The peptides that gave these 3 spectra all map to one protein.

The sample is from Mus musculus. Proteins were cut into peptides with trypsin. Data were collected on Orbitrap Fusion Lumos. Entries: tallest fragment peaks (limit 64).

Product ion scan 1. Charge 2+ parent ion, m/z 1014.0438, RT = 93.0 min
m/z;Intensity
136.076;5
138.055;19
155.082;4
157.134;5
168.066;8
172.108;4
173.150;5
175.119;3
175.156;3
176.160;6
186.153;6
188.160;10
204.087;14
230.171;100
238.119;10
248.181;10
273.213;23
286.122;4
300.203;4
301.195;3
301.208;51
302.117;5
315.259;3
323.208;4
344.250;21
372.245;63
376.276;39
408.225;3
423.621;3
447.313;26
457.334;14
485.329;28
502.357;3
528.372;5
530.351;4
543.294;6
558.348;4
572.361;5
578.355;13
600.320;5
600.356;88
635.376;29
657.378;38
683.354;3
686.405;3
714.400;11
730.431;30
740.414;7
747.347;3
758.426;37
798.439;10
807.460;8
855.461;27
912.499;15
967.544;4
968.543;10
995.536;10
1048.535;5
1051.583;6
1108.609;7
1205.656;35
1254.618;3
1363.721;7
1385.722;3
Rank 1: [TMT6plex]-AALDGTPGM[Oxidation]IGYGMAK[TMT6plex] (confidence 99%)
Fragment matches: 376.28 (y1), 447.31 (y2), 578.36 (y3), 635.38 (y4), 798.44 (y5), 968.54 (y7), 301.21 (b1), 372.25 (b2), 485.33 (b3), 600.36 (b4), 657.38 (b5), 758.43 (b6), 912.50 (b8), 1051.58 (y8-CH4SO), 1108.61 (y9-CH4SO), 1205.66 (y10-CH4SO), 1363.72 (y12-CH4SO), 740.41 (b6-H2O), 995.54 (b9-CH4SO), 1385.72 (b13-CH4SO), 273.21 (a1), 344.25 (a2), 457.33 (a3), 572.36 (a4), 730.43 (a6), 155.08 (int PG), 302.12 (int PGM[Oxidation]), 136.08 (immonium Y), 230.17 (whole tag)

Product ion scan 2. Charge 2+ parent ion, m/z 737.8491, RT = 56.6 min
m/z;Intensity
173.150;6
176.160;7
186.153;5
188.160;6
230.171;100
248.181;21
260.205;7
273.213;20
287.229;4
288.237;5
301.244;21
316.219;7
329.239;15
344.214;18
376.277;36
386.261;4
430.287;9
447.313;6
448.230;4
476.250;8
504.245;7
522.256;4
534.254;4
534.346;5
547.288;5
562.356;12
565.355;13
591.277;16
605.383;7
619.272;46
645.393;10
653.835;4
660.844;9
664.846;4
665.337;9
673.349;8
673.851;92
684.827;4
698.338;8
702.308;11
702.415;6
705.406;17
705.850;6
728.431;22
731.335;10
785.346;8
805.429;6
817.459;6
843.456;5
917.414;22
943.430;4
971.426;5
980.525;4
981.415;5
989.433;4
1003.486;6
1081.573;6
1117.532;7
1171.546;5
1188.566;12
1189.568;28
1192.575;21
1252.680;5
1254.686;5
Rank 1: [TMT6plex]-NC[Carbamidomethyl]DM[Oxidation]M[Oxidation]WK[TMT6plex] (confidence 99%)
Fragment matches: 376.28 (y1), 562.36 (y2), 344.21 (b1), 504.25 (b2), 619.27 (b3), 645.39 (y3-CH4SO), 702.31 (b4-CH4SO), 316.22 (a1), 476.25 (a2), 591.28 (a3), 705.85 (precursor-CH4SO²⁺), 230.17 (whole tag)

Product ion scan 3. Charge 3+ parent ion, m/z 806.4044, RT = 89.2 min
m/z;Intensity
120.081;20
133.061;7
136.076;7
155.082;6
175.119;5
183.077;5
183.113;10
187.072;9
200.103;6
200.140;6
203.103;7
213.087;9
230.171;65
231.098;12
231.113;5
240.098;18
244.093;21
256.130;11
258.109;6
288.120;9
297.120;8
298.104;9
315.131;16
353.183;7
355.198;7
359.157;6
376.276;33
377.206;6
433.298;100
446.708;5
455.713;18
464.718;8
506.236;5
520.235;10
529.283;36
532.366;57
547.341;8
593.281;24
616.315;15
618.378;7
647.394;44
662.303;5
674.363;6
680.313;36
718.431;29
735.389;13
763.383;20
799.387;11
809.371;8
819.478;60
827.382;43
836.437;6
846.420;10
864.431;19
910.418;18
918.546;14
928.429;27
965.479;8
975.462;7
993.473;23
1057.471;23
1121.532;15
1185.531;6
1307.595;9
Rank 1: [TMT6plex]-M[Oxidation]TDSFTEQADQVTADVGK[TMT6plex] (confidence 99%)
Fragment matches: 376.28 (y1), 433.30 (y2), 532.37 (y3), 647.39 (y4), 718.43 (y5), 819.48 (y6), 918.55 (y7), 377.21 (b1), 593.28 (b3), 680.31 (b4), 827.38 (b5), 928.43 (b6), 1057.47 (b7), 1185.53 (b8), 529.28 (b3-CH4SO), 616.32 (b4-CH4SO), 662.30 (b4-H2O), 763.38 (b5-CH4SO), 809.37 (b5-H2O), 864.43 (b6-CH4SO), 910.42 (b6-H2O), 993.47 (b7-CH4SO), 1121.53 (b8-CH4SO), 1307.60 (b10-CH4SO), 799.39 (a5), 187.07 (int AD), 200.10 (int QA), 203.10 (int TE-CO), 213.09 (int TE-H2O), 231.10 (int TE), 240.10 (int EQ-H2O), 244.09 (int DQ), 258.11 (int EQ), 288.12 (int TAD), 315.13 (int QAD), 359.16 (int TEQ), 120.08 (immonium F), 230.17 (whole tag)

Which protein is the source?
Dihydropteridine reductase (Qdpr, Q8BVI4).

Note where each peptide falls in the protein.
MTDSFTEQADQVTADVGK (53-70), NCDMMWK (100-106), AALDGTPGMIGYGMAK (136-151).

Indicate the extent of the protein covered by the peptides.
Out of 241 residues, 41; that is 17%.